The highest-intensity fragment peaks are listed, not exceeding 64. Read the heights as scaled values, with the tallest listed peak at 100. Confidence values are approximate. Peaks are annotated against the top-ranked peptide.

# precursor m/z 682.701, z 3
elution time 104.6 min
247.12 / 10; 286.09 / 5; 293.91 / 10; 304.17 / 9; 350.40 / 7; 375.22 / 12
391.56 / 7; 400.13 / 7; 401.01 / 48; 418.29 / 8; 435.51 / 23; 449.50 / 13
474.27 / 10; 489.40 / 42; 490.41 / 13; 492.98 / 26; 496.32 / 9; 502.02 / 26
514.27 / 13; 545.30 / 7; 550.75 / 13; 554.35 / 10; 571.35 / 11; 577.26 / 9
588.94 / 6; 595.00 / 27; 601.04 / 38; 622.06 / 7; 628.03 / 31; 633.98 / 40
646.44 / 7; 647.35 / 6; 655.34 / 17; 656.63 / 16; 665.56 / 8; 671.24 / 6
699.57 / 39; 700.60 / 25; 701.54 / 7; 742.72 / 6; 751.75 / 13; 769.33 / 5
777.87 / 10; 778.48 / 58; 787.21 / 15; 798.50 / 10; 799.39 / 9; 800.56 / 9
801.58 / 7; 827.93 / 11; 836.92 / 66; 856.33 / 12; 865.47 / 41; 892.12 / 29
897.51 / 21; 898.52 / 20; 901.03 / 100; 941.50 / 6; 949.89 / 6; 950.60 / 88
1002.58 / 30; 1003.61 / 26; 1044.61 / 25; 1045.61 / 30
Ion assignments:
ion	m/z
b14++	836.92
b2	489.40
b15++	865.47
b4	699.57
b9++	601.04
b7	1002.58
y11	1044.61
b10-H2O++	656.63
b13++	787.21
b2 iso1	490.41
b12++	751.75
y4	375.22
y2	247.12
y5	474.27
b5	800.56
b1	418.29
y6	545.30
y7	646.44
Plausible peptides: {"(tmtpro)-LAPITSDPTEATAVGAVE": "90%"}
Mods: a TMTpro tag on the N-terminus; Calculated mass: 2045.0853 Da; Cleavages seen: 12 of 17; Protein match: Pyruvate kinase PKM (PKM, P14618); Taxon: Homo sapiens; Precursor neutral mass: 2045.081 Da; Peptide ends: one end was not made by the enzyme; Order taken from the database: P3-I4, S6-D7, P8-T9, E10-A11, V17-E18

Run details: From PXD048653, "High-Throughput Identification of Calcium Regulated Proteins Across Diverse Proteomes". The sample originates from Homo sapiens. Protein cleavage by trypsin. Instrument: Orbitrap Eclipse (fragmentation by CID). Fragments were measured at unit resolution, so match them within 0.5 m/z.